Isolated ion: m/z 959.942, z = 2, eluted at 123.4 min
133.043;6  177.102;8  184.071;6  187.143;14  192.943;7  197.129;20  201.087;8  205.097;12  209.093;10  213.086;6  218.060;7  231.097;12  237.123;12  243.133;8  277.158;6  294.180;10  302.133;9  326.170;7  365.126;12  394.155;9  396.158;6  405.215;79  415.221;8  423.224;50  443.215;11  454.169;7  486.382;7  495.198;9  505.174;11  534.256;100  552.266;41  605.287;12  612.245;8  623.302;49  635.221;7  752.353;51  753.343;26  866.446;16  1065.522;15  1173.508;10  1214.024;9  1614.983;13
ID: [Gln->pyro-Glu]-QPLTEAEIEAIETGC[Carbamidomethyl]GFA
Confidence: almost certain
Other possibilities: n/a
Modified residues: cyclisation to pyroglutamate on the N-terminus and carbamidomethylation on C15; Elemental formula: C83H127N19O31S; Calculated mass: 1917.8666 Da; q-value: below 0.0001; From protein: Mitochondrial ribosomal protein (SMACR_03610, A0A8S9A537); Protein's organism: Sordaria macrospora; Order not fixed by the main ion series: Q1-P2, L3-T4, I8-A10, I11-E12, T13-G14, C15-G16, F17-A18
Matched peaks:
133.043,Imm-C(cam)
177.102,internal GF-CO
201.087,internal EA
205.097,internal GF
209.093,b2
213.086,internal TE-H2O
218.060,internal GC[Carbamidomethyl]
231.097,internal TE
237.123,y2
243.133,internal EI
294.180,a3
302.133,internal TEA
365.126,internal C[Carbamidomethyl]GF
405.215,b4-H2O
415.221,internal LTEA
423.224,b4
443.215,internal EAEI
454.169,y4
534.256,b5-H2O
552.266,b5
605.287,b6-H2O
612.245,y6
623.302,b6
752.353,b7
1065.522,b10

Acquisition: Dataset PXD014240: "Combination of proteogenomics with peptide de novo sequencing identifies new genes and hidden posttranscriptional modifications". The origin of the sample is Sordaria macrospora. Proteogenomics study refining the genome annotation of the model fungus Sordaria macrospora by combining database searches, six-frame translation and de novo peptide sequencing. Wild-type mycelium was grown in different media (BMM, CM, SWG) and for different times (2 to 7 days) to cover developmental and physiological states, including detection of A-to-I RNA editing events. Sample details: strain: R19027 (wild type); genotype: wild type; genome: PRJNA391581; material: mycelium; time: 7 days; medium: BMM liquid medium; method: trypsin digestion, pH 8. The sample was digested using trypsin.